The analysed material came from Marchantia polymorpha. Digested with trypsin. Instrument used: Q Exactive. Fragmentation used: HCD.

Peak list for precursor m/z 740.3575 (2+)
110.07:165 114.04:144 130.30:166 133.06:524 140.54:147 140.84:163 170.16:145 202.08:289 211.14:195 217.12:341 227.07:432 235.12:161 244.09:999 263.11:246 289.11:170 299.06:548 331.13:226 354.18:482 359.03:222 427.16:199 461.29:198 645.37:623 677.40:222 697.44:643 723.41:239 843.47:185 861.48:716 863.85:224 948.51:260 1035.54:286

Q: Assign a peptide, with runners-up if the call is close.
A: DQSNSSPSPLLHPT
P(correct): 99%

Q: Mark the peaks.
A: b2 (244.09); y8 (861.48); int. PSPLLH (645.37); y3 (354.18); b2-NH3 (227.07); y2 (217.12); int. SN (202.08); y10 (1035.54); y9 (948.51); b3 (331.13); y6 (677.40); int. PLLH (461.29); int. PL (211.14); y8-H2O (843.47); int. SNS (289.11); imm. H (110.07); int. HP (235.12)